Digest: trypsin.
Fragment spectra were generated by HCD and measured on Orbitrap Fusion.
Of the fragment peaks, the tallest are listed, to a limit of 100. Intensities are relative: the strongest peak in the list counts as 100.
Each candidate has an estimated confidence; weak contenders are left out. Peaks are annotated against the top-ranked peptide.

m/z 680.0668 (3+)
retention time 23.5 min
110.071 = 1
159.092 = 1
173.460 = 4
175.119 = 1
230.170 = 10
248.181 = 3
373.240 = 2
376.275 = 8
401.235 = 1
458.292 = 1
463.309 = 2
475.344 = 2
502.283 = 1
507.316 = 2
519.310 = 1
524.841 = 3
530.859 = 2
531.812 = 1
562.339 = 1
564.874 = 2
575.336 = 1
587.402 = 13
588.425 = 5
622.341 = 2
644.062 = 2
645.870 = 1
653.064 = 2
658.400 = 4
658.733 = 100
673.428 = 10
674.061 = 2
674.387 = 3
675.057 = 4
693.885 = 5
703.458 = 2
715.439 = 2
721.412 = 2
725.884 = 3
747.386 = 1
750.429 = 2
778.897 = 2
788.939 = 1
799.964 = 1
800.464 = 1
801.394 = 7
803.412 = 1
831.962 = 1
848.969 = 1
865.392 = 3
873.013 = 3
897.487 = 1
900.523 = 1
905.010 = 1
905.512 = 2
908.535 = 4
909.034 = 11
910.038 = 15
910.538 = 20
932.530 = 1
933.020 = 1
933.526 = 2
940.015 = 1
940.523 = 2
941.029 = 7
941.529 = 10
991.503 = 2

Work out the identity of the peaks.
376.28: y1, 475.34: y2, 588.43: y3, 703.46: y4, 530.86: y5++, 587.40: y6++, 401.24: b2, 502.28: b3, 865.39: b6, 725.88: b9++, 831.96: b11++, 801.39: b6-CH4SO, 373.24: a2, 658.73: parent-CH4SO+++, 674.06: parent-H2O+++, 674.39: parent-NH3+++, 230.17: cleaved tag

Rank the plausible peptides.
  (tmt)-GNTTM(ox)DIK(tmt)DLVK(tmt) (high)

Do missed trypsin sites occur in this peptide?
It contains 1, located after K8.

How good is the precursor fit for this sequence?
Theory gives m/z 680.0656; the error is then +1.8 ppm.

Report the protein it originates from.
Calcium-binding tyrosine phosphorylation-regulated protein (CABYR, O75952), residues 49 to 60.

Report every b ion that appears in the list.
b2, b3, b6, b9 and b11.